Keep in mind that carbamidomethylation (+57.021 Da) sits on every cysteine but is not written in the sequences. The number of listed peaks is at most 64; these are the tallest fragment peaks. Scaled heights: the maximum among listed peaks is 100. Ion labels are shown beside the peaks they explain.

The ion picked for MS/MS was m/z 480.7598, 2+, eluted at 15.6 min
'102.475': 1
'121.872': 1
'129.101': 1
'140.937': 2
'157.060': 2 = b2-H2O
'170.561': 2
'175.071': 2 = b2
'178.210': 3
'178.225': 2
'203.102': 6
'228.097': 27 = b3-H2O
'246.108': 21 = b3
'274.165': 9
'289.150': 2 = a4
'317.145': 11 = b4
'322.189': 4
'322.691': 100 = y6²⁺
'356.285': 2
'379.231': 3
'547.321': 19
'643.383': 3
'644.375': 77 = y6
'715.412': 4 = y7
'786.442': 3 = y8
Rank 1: SSAALPARTS
Probability correct: 85%
Molecular formula: C39H69N13O15
Monoisotopic mass: 959.5036 Da
Mass error: +1.5 ppm
Share of listed intensity explained: 81%
Order not fixed by the main ion series: L5-S10

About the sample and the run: Sample conditions: run type: standard; material: synthetic tryptic peptide pool. The fragmentation method was HCD, and the measurements were made on Orbitrap Fusion ETD. No biological sample was used; the peptides were synthesised.